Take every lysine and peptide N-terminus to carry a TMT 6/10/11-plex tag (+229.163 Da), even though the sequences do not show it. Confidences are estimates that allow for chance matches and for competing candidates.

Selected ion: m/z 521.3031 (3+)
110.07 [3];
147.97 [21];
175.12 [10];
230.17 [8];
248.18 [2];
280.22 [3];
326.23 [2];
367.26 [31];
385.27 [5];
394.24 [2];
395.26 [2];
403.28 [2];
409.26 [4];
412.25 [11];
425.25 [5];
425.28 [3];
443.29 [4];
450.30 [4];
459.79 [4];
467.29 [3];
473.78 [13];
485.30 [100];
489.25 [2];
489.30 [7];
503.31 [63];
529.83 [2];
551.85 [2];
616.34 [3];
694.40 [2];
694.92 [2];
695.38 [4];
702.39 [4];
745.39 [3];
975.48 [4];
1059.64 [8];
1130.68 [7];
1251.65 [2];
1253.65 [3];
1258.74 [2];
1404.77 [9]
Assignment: KTEEIAQER
Est. probability: 99%
Competing matches: none found
Modifications: only the fixed ones | Theoretical neutral mass: 1560.8877 Da | Order taken from the database: T2-E3
Labelled peaks:
110.07 [3] <n/a>;
147.97 [21] <n/a>;
175.12 [10] <y1>;
230.17 [8] <intact tag>;
248.18 [2] <n/a>;
280.22 [3] <n/a>;
326.23 [2] <n/a>;
367.26 [31] <n/a>;
385.27 [5] <n/a>;
394.24 [2] <n/a>;
395.26 [2] <n/a>;
403.28 [2] <n/a>;
409.26 [4] <b3++>;
412.25 [11] <n/a>;
425.25 [5] <n/a>;
425.28 [3] <n/a>;
443.29 [4] <n/a>;
450.30 [4] <n/a>;
459.79 [4] <n/a>;
467.29 [3] <n/a>;
473.78 [13] <b4++>;
485.30 [100] <n/a>;
489.25 [2] <n/a>;
489.30 [7] <n/a>;
503.31 [63] <n/a>;
529.83 [2] <n/a>;
551.85 [2] <n/a>;
616.34 [3] <y5>;
694.40 [2] <b8++>;
694.92 [2] <n/a>;
695.38 [4] <n/a>;
702.39 [4] <n/a>;
745.39 [3] <y6>;
975.48 [4] <y8>;
1059.64 [8] <b5>;
1130.68 [7] <b6>;
1251.65 [2] <n/a>;
1253.65 [3] <n/a>;
1258.74 [2] <b7>;
1404.77 [9] <n/a>

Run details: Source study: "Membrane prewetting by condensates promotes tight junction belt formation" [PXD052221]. This sample is of Canis lupus familiaris origin. Enzymatic digestion was performed using trypsin. Tandem mass spectra were obtained on Orbitrap Fusion Lumos.